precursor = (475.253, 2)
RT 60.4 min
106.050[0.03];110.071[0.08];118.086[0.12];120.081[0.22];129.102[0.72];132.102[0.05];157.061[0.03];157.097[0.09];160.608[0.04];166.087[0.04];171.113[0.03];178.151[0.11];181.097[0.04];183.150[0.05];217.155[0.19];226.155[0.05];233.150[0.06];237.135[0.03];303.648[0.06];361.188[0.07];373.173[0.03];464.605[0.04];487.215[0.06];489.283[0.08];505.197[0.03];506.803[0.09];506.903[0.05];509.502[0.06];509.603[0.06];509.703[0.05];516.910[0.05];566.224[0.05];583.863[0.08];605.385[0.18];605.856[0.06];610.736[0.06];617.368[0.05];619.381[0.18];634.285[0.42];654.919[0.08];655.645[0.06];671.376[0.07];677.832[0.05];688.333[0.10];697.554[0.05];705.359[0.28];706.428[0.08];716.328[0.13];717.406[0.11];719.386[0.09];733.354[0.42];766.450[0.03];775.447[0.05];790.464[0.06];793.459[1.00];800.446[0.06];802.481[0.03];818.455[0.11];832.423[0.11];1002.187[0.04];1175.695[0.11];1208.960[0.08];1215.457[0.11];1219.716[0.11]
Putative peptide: DEKNFVVV (probable)
PTMs: none; Intensity explained: 29%; Residues whose order the peaks leave open: D1-K3
Marked peaks:
* 118.086 = y1
* 120.081 = imm F
* 217.155 = y2
* 361.188 = internal NFV
* 373.173 = b3
* 487.215 = b4
* 489.283 = internal KNFV
* 634.285 = b5
* 705.359 = a6
* 716.328 = b6-NH3
* 733.354 = b6
* 832.423 = b7

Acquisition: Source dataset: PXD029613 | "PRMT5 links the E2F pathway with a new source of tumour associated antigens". The sample originates from Homo sapiens. No protease was added before measurement. The instrument was Orbitrap Fusion Lumos.